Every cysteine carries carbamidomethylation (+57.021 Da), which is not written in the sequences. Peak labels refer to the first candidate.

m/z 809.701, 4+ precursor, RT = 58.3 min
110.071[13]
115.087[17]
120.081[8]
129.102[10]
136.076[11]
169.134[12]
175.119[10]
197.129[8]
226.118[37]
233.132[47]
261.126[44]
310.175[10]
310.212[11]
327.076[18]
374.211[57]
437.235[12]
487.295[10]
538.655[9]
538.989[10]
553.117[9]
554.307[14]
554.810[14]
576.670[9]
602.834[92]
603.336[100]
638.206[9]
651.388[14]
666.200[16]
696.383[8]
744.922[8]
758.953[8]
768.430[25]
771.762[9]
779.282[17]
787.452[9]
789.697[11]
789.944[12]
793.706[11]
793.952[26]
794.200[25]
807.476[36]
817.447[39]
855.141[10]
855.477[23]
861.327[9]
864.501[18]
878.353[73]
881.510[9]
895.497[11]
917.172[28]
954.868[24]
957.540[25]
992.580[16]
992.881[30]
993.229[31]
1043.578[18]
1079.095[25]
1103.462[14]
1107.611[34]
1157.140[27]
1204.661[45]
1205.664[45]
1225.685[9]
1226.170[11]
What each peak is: 110.071 imm. H, 120.081 imm. F, 175.119 y1, 197.129 b2-64, 233.132 a2, 261.126 b2, 310.212 b3-64, 374.211 b3, 487.295 b4, 538.655 y15^3, 538.989 y15^3 13C, 576.670 y16^3, 651.388 y12^2, 758.953 y14^2, 771.762 y23^3, 793.706 p-64^4, 793.952 p-64^4 13C, 794.200 p-64^4 13C2, 807.476 y15^2, 817.447 y24^3, 855.141 y25^3, 855.477 y25^3 13C, 864.501 y16^2, 917.172 y26^3, 954.868 y27^3, 957.540 y18^2, 1043.578 y20^2, 1079.095 y21^2, 1157.140 y23^2
Leading candidate: M(+15.99)LLIWLHGVATAGENPSKALFEGLVAIGRR
Match probability: 0.90
Other contenders: nothing close
Explained intensity: 43%; Measured neutral mass: 3234.775 Da; Residues whose order the peaks leave open: M1-L2, G8-V9, T11-A12, G13-E14, S17-K18, A19-R29

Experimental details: This one is from Homo sapiens. The digestion used trypsin. Precursor fragmentation: HCD.